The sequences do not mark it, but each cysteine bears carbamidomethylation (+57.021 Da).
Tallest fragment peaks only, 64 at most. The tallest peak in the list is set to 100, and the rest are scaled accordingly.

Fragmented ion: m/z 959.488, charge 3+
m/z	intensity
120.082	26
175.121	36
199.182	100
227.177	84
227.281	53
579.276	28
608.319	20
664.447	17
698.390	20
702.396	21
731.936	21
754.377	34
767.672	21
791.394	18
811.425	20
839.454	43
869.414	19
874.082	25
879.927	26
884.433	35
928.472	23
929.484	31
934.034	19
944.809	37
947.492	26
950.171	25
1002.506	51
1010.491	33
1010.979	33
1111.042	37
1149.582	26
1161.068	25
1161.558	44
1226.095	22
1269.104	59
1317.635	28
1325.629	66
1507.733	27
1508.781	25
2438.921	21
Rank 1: LILSETSIFDVLPNFFYHSNQVVR + a potassium ion in place of a proton (+37.956 Da) (site open), weak
Neutral mass: 2875.442 Da
Explained peaks: 120.082 -> immonium F, 175.121 -> y1, 199.182 -> a2, 227.177 -> b2, 702.396 -> y6, 754.377 -> y12^2, 839.454 -> y7, 1002.506 -> y8, 1010.491 -> y16^2, 1149.582 -> y9, 1161.068 -> y19^2, 1269.104 -> y21^2, 1325.629 -> y22^2, 1507.733 -> y12

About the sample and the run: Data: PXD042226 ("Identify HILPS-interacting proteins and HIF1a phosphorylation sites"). Source organism: Homo sapiens. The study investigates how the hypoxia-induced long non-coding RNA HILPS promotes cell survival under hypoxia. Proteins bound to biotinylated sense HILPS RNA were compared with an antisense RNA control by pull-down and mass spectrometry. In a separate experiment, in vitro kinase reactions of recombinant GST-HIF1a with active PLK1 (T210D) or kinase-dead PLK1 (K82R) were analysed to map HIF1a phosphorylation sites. The sample: material: RNA pull-down eluate; treatment: bait: biotinylated antisense HILPS RNA (control). Protease for the digest: trypsin. Acquisition details: instrument Q Exactive, fragmentation HCD.